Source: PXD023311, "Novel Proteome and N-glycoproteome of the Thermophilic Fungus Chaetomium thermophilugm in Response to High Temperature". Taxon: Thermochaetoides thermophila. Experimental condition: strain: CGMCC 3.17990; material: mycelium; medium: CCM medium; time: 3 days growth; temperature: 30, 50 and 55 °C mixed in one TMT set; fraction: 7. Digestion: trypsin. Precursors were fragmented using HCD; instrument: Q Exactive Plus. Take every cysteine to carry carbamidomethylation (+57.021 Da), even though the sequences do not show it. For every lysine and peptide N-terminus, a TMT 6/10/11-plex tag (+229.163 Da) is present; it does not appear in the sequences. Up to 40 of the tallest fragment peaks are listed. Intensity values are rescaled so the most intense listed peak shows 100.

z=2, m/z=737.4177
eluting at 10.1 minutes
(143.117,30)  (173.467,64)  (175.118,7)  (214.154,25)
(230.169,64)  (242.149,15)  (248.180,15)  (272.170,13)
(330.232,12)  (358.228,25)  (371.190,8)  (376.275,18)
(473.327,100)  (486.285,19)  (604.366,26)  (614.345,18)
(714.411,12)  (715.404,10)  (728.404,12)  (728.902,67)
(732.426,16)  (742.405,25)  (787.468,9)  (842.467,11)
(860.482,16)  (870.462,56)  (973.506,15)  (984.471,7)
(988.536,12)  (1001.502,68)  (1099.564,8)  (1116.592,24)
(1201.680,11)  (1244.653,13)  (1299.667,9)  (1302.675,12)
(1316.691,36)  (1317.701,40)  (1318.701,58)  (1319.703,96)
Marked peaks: y1 +K = 376.28, y2 +P = 473.33, y3 +M = 604.37, y4 +Q = 732.43, y5 +Q = 860.48, y6 +Q = 988.54, y7 +Q = 1116.59, b1 +Q = 358.23, b2 +Q = 486.29, b3 +Q = 614.35, b4 +Q = 742.41, b5 +Q = 870.46, b6 +M = 1001.50, y4-H2O = 714.41, y4-NH3 = 715.40, y7-NH3 = 1099.56, b6-NH3 = 984.47, a1 = 330.23, a5 = 842.47, a6 = 973.51, precursor-H2O++ = 728.40, precursor-NH3++ = 728.90, intact tag = 230.17
Call: QQQQQMPK (near certain)
Modifications: only the fixed ones | Calculated monoisotopic mass: 1472.8175 Da | Explained intensity: 58% | Protein's organism: Chaetomium thermophilum